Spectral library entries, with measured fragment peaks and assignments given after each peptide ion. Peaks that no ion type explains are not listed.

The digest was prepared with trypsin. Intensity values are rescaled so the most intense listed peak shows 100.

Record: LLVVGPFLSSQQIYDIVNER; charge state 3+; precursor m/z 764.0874
[
120.08 / 8 = imm(F)
136.07 / 14 = imm(Y)
199.18 / 26 = a2
227.18 / 41 = b2
245.13 / 5 = int(PF)
257.13 / 3 = int(QQ)
302.15 / 7 = int(GPF)
304.16 / 2 = y2
326.24 / 20 = b3
344.16 / 3 = int(SQQ)
358.21 / 3 = int(PFL)
392.18 / 3 = int(IYD)
415.23 / 5 = int(GPFL)
418.20 / 13 = y3
425.31 / 4 = b4
431.19 / 3 = int(SSQQ)
482.33 / 3 = b5
502.26 / 3 = y8-H2O++
517.27 / 20 = y4
630.36 / 33 = y5
717.35 / 5 = y12-H2O++
726.46 / 8 = b7
745.38 / 42 = y6
839.54 / 7 = b8
891.42 / 3 = y7-NH3
908.45 / 100 = y7
1021.53 / 35 = y8
1132.57 / 7 = y9-NH3
1141.66 / 2 = b11
1149.59 / 19 = y9
1269.72 / 5 = b12
1364.69 / 8 = y11
1451.71 / 14 = y12
1564.78 / 4 = y13
]
Reliability: near certain